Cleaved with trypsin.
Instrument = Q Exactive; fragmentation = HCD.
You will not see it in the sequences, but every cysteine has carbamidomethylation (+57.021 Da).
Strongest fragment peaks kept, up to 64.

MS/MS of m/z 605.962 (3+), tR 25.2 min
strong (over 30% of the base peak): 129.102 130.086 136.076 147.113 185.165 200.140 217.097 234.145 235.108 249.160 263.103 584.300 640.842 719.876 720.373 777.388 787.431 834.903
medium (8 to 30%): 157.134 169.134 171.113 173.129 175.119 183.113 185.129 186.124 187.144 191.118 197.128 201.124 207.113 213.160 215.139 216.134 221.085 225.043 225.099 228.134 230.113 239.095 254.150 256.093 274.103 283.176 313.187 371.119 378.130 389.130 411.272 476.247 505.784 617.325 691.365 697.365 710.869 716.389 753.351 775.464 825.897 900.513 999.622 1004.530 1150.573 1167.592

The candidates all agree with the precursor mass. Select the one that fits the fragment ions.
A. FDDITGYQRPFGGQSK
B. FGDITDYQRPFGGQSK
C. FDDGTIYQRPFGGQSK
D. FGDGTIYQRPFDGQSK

Candidate C. Matched b and y ions stand at 12 for A, 8 for B, 14 for C and 4 for D.

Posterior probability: 0.99
Identified fragments:
m/z 129.102: y1-H2O
m/z 130.086: y1-NH3
m/z 136.076: Y immonium
m/z 147.113: y1
m/z 187.144: internal TI-CO
m/z 197.128: internal TI-H2O
m/z 215.139: internal TI
m/z 216.134: y2-H2O
m/z 230.113: y5-NH3++
m/z 234.145: y2
m/z 235.108: a2
m/z 256.093: internal DGT-H2O
m/z 263.103: b2
m/z 274.103: internal DGT
m/z 378.130: b3
m/z 389.130: internal DDGT
m/z 476.247: y5
m/z 584.300: y10++
m/z 640.842: y11++
m/z 691.365: y12++
m/z 710.869: y13-H2O++
m/z 719.876: y13++
m/z 720.373: y7
m/z 777.388: y14++
m/z 825.897: y15-H2O++
m/z 834.903: y15++
m/z 1004.530: y9
m/z 1150.573: y10-NH3
m/z 1167.592: y10